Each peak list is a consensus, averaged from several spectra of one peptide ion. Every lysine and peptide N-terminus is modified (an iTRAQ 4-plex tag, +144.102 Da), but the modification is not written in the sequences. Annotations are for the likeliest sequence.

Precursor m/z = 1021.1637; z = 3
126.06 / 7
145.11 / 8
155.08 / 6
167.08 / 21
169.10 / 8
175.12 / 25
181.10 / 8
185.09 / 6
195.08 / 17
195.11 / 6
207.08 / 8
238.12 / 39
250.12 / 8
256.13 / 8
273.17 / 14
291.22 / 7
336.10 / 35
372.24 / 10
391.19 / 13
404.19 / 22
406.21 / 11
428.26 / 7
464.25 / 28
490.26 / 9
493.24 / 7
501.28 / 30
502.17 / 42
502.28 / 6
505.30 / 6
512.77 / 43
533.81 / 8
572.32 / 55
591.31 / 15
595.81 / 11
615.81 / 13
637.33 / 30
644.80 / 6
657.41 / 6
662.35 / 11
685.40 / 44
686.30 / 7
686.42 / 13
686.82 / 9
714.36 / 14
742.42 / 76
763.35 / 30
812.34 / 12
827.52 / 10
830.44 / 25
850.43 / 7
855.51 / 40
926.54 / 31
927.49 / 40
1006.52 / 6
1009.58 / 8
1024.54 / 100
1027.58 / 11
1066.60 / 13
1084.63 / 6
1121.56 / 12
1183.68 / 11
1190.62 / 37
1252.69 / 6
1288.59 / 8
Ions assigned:
y1+	175.12
y3+	391.19
y4+	490.26
y5+	591.31
y6+	662.35
y8+	830.44
y9+	927.49
y9++	464.25
y10+	1024.54
y10++	512.77
y12+	1288.59
y12++	644.80
y15++	812.34
b1+	273.17
b2+	372.24
b3+	501.28
b4+	572.32
b5+	685.40
b6+	742.42
b7+	855.51
b8+	926.54
b9+	1027.58
b10+	1084.63
b11+	1183.68
y10-H2O+	1006.52
y12-H3PO4+	1190.62
y12-H3PO4++	595.81
y15-H3PO4++	763.35
b9-H2O+	1009.58
b10-H2O+	1066.60
b12-H2O+	1252.69
a5+	657.41
a7+	827.52
int. PG	155.08
int. SP-H2O	167.08
int. PA	169.10
int. SP	185.09
int. PP	195.11
int. SPA-H2O	238.12
int. SPA	256.13
int. PGT(ph)	336.10
tag ion	145.11
b3+ isotope	502.28
b5+ isotope	686.42
Interpretation: QVEALGLATGVSPAPGT(ph)PS(ph)PPPAATVTDR
Assignment confidence: 0.85
Could also be: QVEALGLATGVS(ph)PAPGTPS(ph)PPPAATVTDR, 0.10
Localization is not certain.
Modifications: phosphorylation on T17 and phosphorylation on S19; Chemical formula: C124[13C]3H211N34[15N]O48P2; Explained intensity: 79%; Bonds covered: 21 of 28; Taxon: Mus musculus

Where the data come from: Species sampled: Mus musculus. Acquired with HCD fragmentation.